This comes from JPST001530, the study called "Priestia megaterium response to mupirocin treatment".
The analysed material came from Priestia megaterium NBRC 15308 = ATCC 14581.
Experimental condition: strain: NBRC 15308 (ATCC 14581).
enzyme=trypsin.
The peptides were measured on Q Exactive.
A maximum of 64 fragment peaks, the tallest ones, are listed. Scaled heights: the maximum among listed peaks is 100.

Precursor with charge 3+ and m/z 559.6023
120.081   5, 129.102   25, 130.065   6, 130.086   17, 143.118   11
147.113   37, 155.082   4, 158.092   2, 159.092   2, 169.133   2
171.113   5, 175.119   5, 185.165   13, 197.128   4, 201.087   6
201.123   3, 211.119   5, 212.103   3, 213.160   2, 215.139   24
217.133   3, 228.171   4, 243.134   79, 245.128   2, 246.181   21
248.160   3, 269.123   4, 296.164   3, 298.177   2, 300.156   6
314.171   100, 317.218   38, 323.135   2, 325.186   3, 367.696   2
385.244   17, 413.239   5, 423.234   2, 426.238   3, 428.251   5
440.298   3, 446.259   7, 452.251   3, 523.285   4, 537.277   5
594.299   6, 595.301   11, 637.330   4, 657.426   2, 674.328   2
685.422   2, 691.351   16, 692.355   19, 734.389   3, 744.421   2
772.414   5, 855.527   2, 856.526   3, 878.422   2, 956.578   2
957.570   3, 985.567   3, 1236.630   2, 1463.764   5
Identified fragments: y1 147.113, y2 248.160, y4 452.251, y5 523.285, y6 637.330, y7 734.389, y7^2+ 367.696, b3 298.177, b4 426.238, y1-18 129.102, y1-17 130.086, b5-18 594.299, a2 171.113, imm F 120.081, imm W 159.092
Peptide: TPVQWSDEPNAGFTK (99%)
Formula: C75H109N19O25
Bond coverage: 8 of 14
Taxon: Priestia megaterium
Neutral mass: 1675.785 Da
Order not shown by the fragments: T1-V3, W5-E8, G12-F13
Likely interfering peptide: VIARPFLGEPGNFTR [z=3] - y1 175.119, b2 213.160, y3 423.234, b4 440.298, y4 537.277, y6 691.351